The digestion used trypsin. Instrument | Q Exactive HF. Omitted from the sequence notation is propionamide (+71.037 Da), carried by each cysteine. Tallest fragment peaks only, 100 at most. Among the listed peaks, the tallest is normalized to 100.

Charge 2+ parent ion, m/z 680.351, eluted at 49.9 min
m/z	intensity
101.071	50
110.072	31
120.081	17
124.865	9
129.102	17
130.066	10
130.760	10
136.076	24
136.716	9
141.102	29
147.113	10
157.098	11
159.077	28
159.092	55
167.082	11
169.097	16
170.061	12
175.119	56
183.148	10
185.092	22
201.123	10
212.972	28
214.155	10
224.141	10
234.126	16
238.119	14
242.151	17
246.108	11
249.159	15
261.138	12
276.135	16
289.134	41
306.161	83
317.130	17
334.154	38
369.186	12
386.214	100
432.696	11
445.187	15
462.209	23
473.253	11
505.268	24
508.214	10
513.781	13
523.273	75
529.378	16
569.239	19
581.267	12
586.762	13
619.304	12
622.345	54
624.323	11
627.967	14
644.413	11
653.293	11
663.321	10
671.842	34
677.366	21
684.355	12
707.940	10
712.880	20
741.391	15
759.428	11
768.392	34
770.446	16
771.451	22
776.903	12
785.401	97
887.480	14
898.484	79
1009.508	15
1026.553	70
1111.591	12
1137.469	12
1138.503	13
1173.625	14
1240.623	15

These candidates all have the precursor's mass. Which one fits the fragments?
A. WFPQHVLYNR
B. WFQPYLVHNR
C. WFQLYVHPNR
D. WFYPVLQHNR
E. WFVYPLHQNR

Option C.

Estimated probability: 99%
Ions assigned: 101.07 [Imm-Q]; 110.07 [Imm-H]; 120.08 [Imm-F]; 136.08 [Imm-Y]; 159.09 [Imm-W]; 175.12 [y1]; 214.16 [int(QL-28)]; 242.15 [int(QL)]; 276.14 [int(FQ)]; 306.16 [a2]; 334.15 [b2]; 369.19 [y3-17]; 386.21 [y3]; 445.19 [b3-17]; 462.21 [b3]; 505.27 [y8-17^2]; 513.78 [y8^2]; 523.27 [y4]; 622.35 [y5]; 671.84 [prec-17^2]; 768.39 [y6-17]; 785.40 [y6]; 898.48 [y7]; 1009.51 [y8-17]; 1026.55 [y8]; 1173.63 [y9]